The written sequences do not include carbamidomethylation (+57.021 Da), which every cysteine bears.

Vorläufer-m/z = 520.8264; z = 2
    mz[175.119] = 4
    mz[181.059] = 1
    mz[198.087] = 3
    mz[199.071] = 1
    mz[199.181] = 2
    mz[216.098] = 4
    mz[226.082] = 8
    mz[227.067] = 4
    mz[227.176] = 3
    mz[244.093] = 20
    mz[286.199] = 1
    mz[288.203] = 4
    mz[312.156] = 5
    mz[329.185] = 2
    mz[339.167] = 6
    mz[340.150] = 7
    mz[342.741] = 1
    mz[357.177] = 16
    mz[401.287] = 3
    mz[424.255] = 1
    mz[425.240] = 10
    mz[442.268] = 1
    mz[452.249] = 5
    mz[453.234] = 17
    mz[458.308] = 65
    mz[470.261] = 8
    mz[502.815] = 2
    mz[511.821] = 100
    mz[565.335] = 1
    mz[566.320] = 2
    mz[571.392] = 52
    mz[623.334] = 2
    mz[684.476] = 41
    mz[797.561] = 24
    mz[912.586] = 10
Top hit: QDILIGLLR, probability 0.99
PTMs: none
Elemental formula: C47H85N13O13
Calculated mass: 1039.6390 Da
Mass error: -0.7 ppm
Explained intensity: 95%
Bond coverage: 8 of 8
Peak assignments: 175.119 y(1) +R | 288.203 y(2) +L | 401.287 y(3) +L | 458.308 y(4) +G | 571.392 y(5) +I | 286.199 y(5)^2 | 684.476 y(6) +L | 342.741 y(6)^2 | 797.561 y(7) +I | 912.586 y(8) +D | 244.093 b(2) +QD | 357.177 b(3) +I | 470.261 b(4) +L | 226.082 b(2)-H2O | 227.067 b(2)-NH3 | 339.167 b(3)-H2O | 340.150 b(3)-NH3 | 452.249 b(4)-H2O | 453.234 b(4)-NH3 | 565.335 b(5)-H2O | 566.320 b(5)-NH3 | 623.334 b(6)-NH3 | 216.098 a(2) | 329.185 a(3) | 442.268 a(4) | 511.821 parent-H2O^2 | 199.181 IL-CO internal | 227.176 IL internal

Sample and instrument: The material is from Schizosaccharomyces pombe. The peptides result from digestion with trypsin. Fragmentation: HCD; instrument: LTQ Orbitrap Elite.